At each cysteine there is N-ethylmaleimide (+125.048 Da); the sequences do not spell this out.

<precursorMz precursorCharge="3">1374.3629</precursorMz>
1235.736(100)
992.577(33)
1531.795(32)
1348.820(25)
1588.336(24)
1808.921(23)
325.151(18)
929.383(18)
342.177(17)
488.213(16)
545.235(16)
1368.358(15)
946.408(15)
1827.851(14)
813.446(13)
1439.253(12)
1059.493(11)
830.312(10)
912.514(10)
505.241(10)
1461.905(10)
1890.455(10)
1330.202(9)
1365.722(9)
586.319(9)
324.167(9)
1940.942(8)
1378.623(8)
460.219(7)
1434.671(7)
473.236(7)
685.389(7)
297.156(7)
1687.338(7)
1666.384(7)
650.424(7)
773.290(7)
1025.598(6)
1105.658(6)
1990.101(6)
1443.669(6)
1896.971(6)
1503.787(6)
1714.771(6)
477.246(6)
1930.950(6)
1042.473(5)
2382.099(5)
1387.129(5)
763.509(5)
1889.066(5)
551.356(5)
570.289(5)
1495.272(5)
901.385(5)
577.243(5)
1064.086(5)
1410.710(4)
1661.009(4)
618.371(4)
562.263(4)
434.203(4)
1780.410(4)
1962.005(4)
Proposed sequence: QAAAYGCGVLGQFAGEQFAHTCAQIIPLLVQVINDPK
Match confidence: 99%
Modified residues: only the fixed ones
Theoretical neutral mass: 4120.0550 Da
Error: +2.9 ppm
Share of listed intensity explained: 80%
Protein: FI07923p (Karybeta3, Q9VN44)
Protein positions: 924-960
Organism: Drosophila melanogaster
Measured neutral mass: 4120.067 Da
Order not fixed by the main ion series: Q1-A4, G8-V9, G11-Q12, G15-A19, A23-Q24, P27-L28, N34-K37
Matched peaks:
ion	m/z
b4-H2O	324.167
b4-NH3	325.151
b4	342.177
y4	473.236
a5	477.246
b5-NH3	488.213
b5	505.241
b6-NH3	545.235
int(PLLVQ)	551.356
b6	562.263
y5	586.319
y11^2+	618.371
int(PLLVQV)	650.424
y6	685.389
b7-NH3	773.290
y7	813.446
b8-NH3	830.312
y8	912.514
b9-NH3	929.383
b9	946.408
y9	1025.598
b10-NH3	1042.473
b10	1059.493
y18^2+	1064.086
y11	1235.736
y23^2+	1330.202
y12	1348.820
y24^2+	1365.722
p-H2O^3+	1368.358
b25-NH3^2+	1378.623
b25^2+	1387.129
b26-H2O^2+	1434.671
y25^2+	1439.253
b26^2+	1443.669
y13	1461.905
y27^2+	1531.795
y28^2+	1588.336
y15	1661.009
y30^2+	1666.384
y31^2+	1780.410
y32^2+	1808.921
y16	1889.066
y33^2+	1890.455
b35-NH3^2+	1930.950
y17	1990.101

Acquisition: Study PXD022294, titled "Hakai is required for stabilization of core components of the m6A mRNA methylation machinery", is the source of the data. Species: Drosophila melanogaster. Sample conditions: strain: S2R+; material: cells; genotype: control knockdown (lacZ dsRNA). Enzymatic digestion was performed using trypsin. The spectra come from Q Exactive Plus, and fragmentation was by HCD.